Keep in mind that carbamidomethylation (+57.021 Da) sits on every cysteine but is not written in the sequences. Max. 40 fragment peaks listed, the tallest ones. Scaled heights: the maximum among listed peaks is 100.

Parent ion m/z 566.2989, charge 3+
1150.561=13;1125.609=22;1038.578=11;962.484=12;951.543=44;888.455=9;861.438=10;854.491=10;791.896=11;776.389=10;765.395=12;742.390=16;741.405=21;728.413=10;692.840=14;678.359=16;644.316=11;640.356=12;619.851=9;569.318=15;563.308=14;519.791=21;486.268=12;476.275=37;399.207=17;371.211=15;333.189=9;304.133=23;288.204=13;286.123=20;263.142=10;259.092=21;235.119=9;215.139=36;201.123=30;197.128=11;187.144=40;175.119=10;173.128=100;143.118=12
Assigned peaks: 175.119 = y1 | 333.189 = y3 | 569.318 = y5 | 640.356 = y6 | 741.405 = y7 | 854.491 = y8 | 951.543 = y9 | 476.275 = y9²⁺ | 1038.578 = y10 | 519.791 = y10²⁺ | 1125.609 = y11 | 563.308 = y11²⁺ | 619.851 = y12²⁺ | 201.123 = b2 | 173.128 = a2 | 187.144 = internal-LT-CO | 197.128 = internal-LT-H2O | 215.139 = internal-LT | 259.092 = internal-EE
Hits:
#1 TVEELSSPLTAHVTGR, probability 99%
Modified residues: none
Explained intensity: 63%
Cleavages seen: 11 of 15
Species: Homo sapiens

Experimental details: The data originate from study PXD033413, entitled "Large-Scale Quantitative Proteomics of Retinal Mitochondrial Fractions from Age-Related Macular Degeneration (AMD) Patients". Organism: Homo sapiens. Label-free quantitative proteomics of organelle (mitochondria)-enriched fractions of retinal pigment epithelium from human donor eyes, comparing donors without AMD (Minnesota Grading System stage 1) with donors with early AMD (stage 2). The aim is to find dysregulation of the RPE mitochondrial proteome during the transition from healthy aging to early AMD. Experimental condition: material: retinal pigment epithelium, organelle-enriched fraction; clinical group: early AMD (Minnesota Grading System stage 2). Protein cleavage by trypsin. The mass spectrometer was Orbitrap Fusion Lumos.